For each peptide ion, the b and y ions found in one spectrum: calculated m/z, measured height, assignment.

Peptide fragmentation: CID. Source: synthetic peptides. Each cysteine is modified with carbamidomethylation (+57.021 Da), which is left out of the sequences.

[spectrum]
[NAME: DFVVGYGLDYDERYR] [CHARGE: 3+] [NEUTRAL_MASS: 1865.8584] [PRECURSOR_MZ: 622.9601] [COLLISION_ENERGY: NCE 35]
175.119 [1] [y1]
263.103 [14] [b2]
312.167 [1] [y4^2]
338.182 [1] [y2]
362.171 [18] [b3]
369.680 [1] [y5^2]
451.212 [1] [y6^2]
461.239 [9] [b4]
494.283 [1] [y3]
508.725 [1] [y7^2]
518.261 [3] [b5]
565.267 [2] [y8^2]
593.778 [6] [y9^2]
623.326 [1] [y4]
675.310 [6] [y10^2]
703.820 [43] [y11^2]
753.355 [100] [y12^2]
765.349 [1] [b13^2]
802.889 [70] [y13^2]
846.881 [1] [b14^2]
851.430 [1] [b8]
876.423 [1] [y14^2]
901.416 [1] [y6]
966.457 [1] [b9]
1129.520 [1] [b10]
1129.527 [1] [y8]
1244.547 [1] [b11]

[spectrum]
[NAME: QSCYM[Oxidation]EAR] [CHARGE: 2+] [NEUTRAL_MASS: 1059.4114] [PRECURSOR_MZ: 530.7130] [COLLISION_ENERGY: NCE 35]
175.119 [3] [y1]
246.156 [1] [y2]
343.152 [1] [y5^2]
375.199 [4] [y3]
376.129 [1] [b3]
522.234 [100] [y4]
685.297 [4] [y5]
686.227 [2] [b5]
886.307 [1] [b7]
932.360 [1] [y7]

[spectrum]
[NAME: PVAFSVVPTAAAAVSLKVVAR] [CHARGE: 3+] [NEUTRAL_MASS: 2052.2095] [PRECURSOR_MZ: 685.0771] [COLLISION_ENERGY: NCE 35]
197.128 [3] [b2]
246.156 [1] [y2]
268.166 [14] [b3]
343.240 [1] [y6^2]
345.224 [1] [y3]
415.234 [10] [b4]
436.290 [7] [y8^2]
444.293 [3] [y4]
471.808 [1] [y9^2]
502.266 [6] [b5]
507.327 [1] [y10^2]
542.846 [1] [y11^2]
572.388 [4] [y5]
578.364 [2] [y12^2]
601.334 [7] [b6]
628.888 [1] [y13^2]
677.414 [26] [y14^2]
685.472 [1] [y6]
700.403 [6] [b7]
726.948 [37] [y15^2]
772.504 [6] [y7]
776.483 [47] [y16^2]
797.456 [1] [b8]
805.469 [1] [b17^2]
819.999 [100] [y17^2]
855.003 [1] [b18^2]
871.572 [4] [y8]
898.503 [1] [b9]
904.538 [1] [b19^2]
942.609 [4] [y9]
969.540 [1] [b10]
978.586 [9] [y20^2]
1013.647 [3] [y10]
1040.578 [1] [b11]
1084.684 [2] [y11]
1111.615 [1] [b12]
1155.721 [1] [y12]
1182.652 [1] [b13]
1256.769 [1] [y13]
1281.720 [1] [b14]
1353.821 [9] [y14]
1368.752 [1] [b15]
1452.890 [1] [y15]
1481.836 [1] [b16]
1551.958 [1] [y16]
1638.990 [1] [y17]

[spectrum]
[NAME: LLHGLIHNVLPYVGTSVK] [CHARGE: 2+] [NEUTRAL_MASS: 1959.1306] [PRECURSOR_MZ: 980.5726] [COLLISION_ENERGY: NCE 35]
333.213 [2] [y3]
364.234 [5] [b3]
421.256 [10] [b4]
434.261 [1] [y4]
482.279 [1] [y9^2]
491.282 [15] [y5]
499.301 [2] [b9^2]
534.340 [29] [b5]
555.843 [2] [b10^2]
588.835 [1] [y11^2]
590.351 [9] [y6]
604.369 [4] [b11^2]
647.424 [43] [b6]
657.364 [2] [y12^2]
685.901 [6] [b12^2]
713.906 [2] [y13^2]
735.435 [16] [b13^2]
753.414 [5] [y7]
770.448 [1] [y14^2]
784.483 [27] [b7]
798.959 [19] [y15^2]
814.470 [5] [b15^2]
850.467 [97] [y8]
857.986 [3] [b16^2]
898.526 [38] [b8]
924.031 [9] [y17^2]
963.551 [61] [y9]
997.594 [38] [b9]
1062.619 [17] [y10]
1110.678 [100] [b10]
1176.662 [42] [y11]
1207.731 [3] [b11]
1313.721 [96] [y12]
1370.794 [11] [b12]
1426.805 [33] [y13]
1469.863 [23] [b13]
1526.884 [2] [b14]
1539.889 [5] [y14]
1596.911 [16] [y15]
1627.932 [2] [b15]
1733.970 [1] [y16]
1814.032 [1] [b17]

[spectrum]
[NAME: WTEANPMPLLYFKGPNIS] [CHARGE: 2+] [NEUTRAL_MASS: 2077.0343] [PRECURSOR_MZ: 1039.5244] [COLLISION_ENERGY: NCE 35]
417.177 [2] [b3]
430.230 [4] [y4]
487.251 [8] [y5]
488.214 [4] [b4]
576.327 [1] [y10^2]
602.257 [13] [b5]
615.346 [19] [y6]
624.853 [2] [y11^2]
690.373 [2] [y12^2]
699.310 [3] [b6]
738.900 [6] [y13^2]
762.414 [39] [y7]
796.403 [4] [b13^2]
830.350 [17] [b7]
831.440 [8] [y15^2]
873.440 [3] [b15^2]
895.961 [11] [y16^2]
925.478 [50] [y8]
927.403 [4] [b8]
930.461 [12] [b16^2]
946.485 [5] [y17^2]
987.003 [35] [b17^2]
1151.646 [4] [y10]
1153.571 [16] [b10]
1248.699 [92] [y11]
1316.634 [13] [b11]
1379.739 [8] [y12]
1463.703 [8] [b12]
1476.792 [100] [y13]
1590.835 [18] [y14]
1591.798 [23] [b13]
1648.819 [5] [b14]
1661.872 [6] [y15]
1745.872 [1] [b15]
1790.915 [2] [y16]
1859.915 [1] [b16]
1891.962 [1] [y17]

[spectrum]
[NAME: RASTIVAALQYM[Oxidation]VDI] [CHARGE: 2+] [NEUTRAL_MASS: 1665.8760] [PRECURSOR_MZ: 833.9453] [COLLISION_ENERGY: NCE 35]
247.129 [2] [y2]
346.197 [5] [y3]
350.211 [1] [b7^2]
416.225 [4] [b4]
442.272 [1] [b9^2]
493.233 [14] [y4]
506.301 [1] [b10^2]
529.309 [24] [b5]
587.833 [11] [b11^2]
628.378 [55] [b6]
656.296 [41] [y5]
661.350 [36] [b12^2]
699.415 [49] [b7]
710.884 [53] [b13^2]
768.398 [86] [b14^2]
770.452 [90] [b8]
784.355 [54] [y6]
883.536 [100] [b9]
897.439 [45] [y7]
968.476 [25] [y8]
1011.595 [74] [b10]
1039.513 [46] [y9]
1138.581 [18] [y10]
1174.658 [32] [b11]
1251.665 [3] [y11]
1321.693 [20] [b12]
1352.713 [1] [y12]
1420.762 [3] [b13]
1439.745 [1] [y13]
1535.789 [1] [b14]

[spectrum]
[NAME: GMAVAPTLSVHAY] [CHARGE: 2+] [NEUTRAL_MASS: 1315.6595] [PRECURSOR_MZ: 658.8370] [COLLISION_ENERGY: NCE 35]
189.069 [1] [b2]
253.118 [1] [y2]
260.106 [11] [b3]
345.184 [1] [y6^2]
359.175 [11] [b4]
390.177 [4] [y3]
430.212 [29] [b5]
444.235 [6] [y8^2]
479.753 [4] [y9^2]
489.246 [2] [y4]
527.265 [1] [b6]
529.287 [2] [y10^2]
532.781 [1] [b11^2]
564.806 [11] [y11^2]
568.300 [2] [b12^2]
576.278 [11] [y5]
628.312 [2] [b7]
630.326 [1] [y12^2]
689.362 [3] [y6]
741.396 [8] [b8]
790.409 [2] [y7]
828.428 [2] [b9]
887.462 [100] [y8]
927.497 [4] [b10]
958.499 [58] [y9]
1057.568 [9] [y10]
1064.556 [1] [b11]
1128.605 [3] [y11]
1135.593 [1] [b12]

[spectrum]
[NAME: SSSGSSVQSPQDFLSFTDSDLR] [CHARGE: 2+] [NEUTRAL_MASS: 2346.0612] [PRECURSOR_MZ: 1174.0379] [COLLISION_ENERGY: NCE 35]
403.230 [3] [y3]
406.157 [1] [b5]
490.262 [13] [y4]
493.189 [3] [b6]
592.257 [6] [b7]
605.289 [14] [y5]
658.312 [1] [y11^2]
706.337 [43] [y6]
720.316 [9] [b8]
722.341 [1] [y12^2]
770.868 [1] [y13^2]
807.348 [15] [b9]
853.405 [36] [y7]
904.401 [1] [b10]
927.947 [1] [y16^2]
940.437 [100] [y8]
1014.979 [3] [y18^2]
1032.459 [6] [b11]
1053.521 [29] [y9]
1130.522 [4] [y21^2]
1147.486 [18] [b12]
1200.589 [29] [y10]
1294.555 [7] [b13]
1315.616 [14] [y11]
1407.639 [17] [b14]
1443.675 [3] [y12]
1494.671 [7] [b15]
1540.728 [81] [y13]
1627.760 [56] [y14]
1641.739 [7] [b16]
1742.787 [4] [b17]
1755.818 [14] [y15]
1854.887 [3] [y16]
1857.814 [4] [b18]
1941.919 [1] [y17]
1944.846 [1] [b19]

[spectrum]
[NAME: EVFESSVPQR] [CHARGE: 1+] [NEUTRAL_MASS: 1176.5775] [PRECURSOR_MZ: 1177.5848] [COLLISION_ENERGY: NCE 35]
376.187 [2] [b3]
400.230 [30] [y3]
499.299 [12] [y4]
505.229 [5] [b4]
586.331 [11] [y5]
592.261 [1] [b5]
673.363 [100] [y6]
679.293 [2] [b6]
778.362 [1] [b7]
802.405 [7] [y7]
949.474 [8] [y8]
1048.542 [71] [y9]

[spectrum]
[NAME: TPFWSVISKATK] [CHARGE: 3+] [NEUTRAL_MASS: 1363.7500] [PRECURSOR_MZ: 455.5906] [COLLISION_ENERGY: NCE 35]
147.113 [3] [y1]
199.108 [16] [b2]
224.150 [1] [y4^2]
248.160 [2] [y2]
267.666 [6] [y5^2]
319.198 [7] [y3]
324.208 [12] [y6^2]
346.176 [9] [b3]
373.742 [3] [y7^2]
417.258 [18] [y8^2]
447.293 [7] [y4]
510.298 [38] [y9^2]
523.787 [1] [b9^2]
532.255 [4] [b4]
534.325 [44] [y5]
559.306 [3] [b10^2]
583.832 [100] [y10^2]
609.830 [5] [b11^2]
619.287 [13] [b5]
632.358 [38] [y11^2]
647.409 [26] [y6]
718.356 [16] [b6]
746.477 [4] [y7]
831.440 [2] [b7]
833.509 [11] [y8]
918.472 [1] [b8]
1019.588 [1] [y9]
1046.567 [1] [b9]
1117.604 [1] [b10]
1166.657 [1] [y10]

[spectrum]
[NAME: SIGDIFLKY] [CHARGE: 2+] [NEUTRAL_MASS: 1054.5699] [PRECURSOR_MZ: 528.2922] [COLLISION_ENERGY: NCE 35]
182.081 [13] [y1]
201.123 [18] [b2]
258.145 [1] [b3]
285.668 [1] [y4^2]
310.176 [17] [y2]
342.210 [1] [y5^2]
373.172 [5] [b4]
399.723 [1] [y6^2]
423.260 [9] [y3]
428.234 [2] [y7^2]
437.755 [7] [b8^2]
484.776 [2] [y8^2]
486.256 [9] [b5]
570.329 [17] [y4]
633.324 [4] [b6]
683.413 [8] [y5]
746.408 [16] [b7]
798.440 [3] [y6]
855.461 [100] [y7]
874.503 [32] [b8]
968.545 [1] [y8]